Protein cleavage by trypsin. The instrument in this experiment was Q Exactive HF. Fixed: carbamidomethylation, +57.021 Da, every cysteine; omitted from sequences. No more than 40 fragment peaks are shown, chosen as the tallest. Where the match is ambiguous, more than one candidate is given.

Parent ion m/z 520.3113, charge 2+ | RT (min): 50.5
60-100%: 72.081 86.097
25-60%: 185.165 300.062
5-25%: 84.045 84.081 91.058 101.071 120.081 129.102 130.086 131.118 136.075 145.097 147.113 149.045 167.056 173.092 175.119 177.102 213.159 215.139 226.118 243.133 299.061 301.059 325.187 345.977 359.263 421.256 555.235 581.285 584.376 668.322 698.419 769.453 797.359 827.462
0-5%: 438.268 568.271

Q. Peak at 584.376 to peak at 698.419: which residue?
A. The gap is 114.043, which matches asparagine (N), residue mass 114.043.

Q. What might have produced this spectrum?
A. VLENPQVIK, almost certain, 99%

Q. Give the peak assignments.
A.
72.081	Imm-V
84.045	Imm-E-H2O
84.081	Imm-K-NH3
86.097	Imm-L/I
101.071	Imm-Q
129.102	y1-H2O
130.086	y1-NH3
147.113	y1
185.165	a2
213.159	b2
215.139	LE-CO internal
226.118	PQ internal
243.133	LE internal
325.187	PQV internal
359.263	y3
438.268	PQVI internal
584.376	y5
698.419	y6
827.462	y7

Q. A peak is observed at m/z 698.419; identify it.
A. m/z 698.419 = y6; the last 6 residues (NPQVIK), charge 1+.

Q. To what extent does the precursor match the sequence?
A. The mass error is +0.7 ppm, as the calculated m/z is 520.3109.